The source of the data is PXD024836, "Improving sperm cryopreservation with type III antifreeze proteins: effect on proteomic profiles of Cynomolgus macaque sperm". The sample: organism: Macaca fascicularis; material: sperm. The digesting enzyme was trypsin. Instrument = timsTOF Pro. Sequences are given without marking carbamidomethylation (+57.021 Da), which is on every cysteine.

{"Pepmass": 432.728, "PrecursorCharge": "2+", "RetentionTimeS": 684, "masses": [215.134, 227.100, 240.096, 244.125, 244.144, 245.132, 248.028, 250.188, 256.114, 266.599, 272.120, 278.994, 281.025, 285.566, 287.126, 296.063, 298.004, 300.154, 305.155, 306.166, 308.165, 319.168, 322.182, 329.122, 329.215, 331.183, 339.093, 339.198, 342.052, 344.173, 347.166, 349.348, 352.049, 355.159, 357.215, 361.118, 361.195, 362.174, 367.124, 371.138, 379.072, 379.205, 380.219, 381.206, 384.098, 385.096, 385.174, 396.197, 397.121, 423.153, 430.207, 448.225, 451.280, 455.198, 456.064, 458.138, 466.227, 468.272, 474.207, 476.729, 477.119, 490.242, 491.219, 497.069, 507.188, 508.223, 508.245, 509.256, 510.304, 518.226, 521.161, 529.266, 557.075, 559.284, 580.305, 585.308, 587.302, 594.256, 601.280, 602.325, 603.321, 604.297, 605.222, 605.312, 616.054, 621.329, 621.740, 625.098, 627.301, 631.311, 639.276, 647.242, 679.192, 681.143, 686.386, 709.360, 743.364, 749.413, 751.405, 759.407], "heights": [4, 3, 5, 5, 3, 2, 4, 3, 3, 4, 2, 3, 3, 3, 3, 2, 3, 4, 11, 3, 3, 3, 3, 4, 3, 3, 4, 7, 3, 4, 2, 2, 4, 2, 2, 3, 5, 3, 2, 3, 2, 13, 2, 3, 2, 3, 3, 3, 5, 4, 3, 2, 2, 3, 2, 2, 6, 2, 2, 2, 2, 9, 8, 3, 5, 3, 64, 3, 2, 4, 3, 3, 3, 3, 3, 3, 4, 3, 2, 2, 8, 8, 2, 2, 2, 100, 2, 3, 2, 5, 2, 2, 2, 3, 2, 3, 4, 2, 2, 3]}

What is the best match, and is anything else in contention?
DKIEGFR (confidence 0.90)

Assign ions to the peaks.
- 227.100: b2-NH3
- 244.125: b2
- 300.154: int IEG
- 305.155: y2-NH3
- 322.182: y2
- 329.215: a3
- 339.198: b3-H2O
- 357.215: b3
- 361.195: y3-H2O
- 362.174: y3-NH3
- 379.205: y3
- 490.242: y4-H2O
- 491.219: y4-NH3
- 508.245: y4
- 603.321: y5-H2O
- 604.297: y5-NH3
- 621.329: y5
- 749.413: y6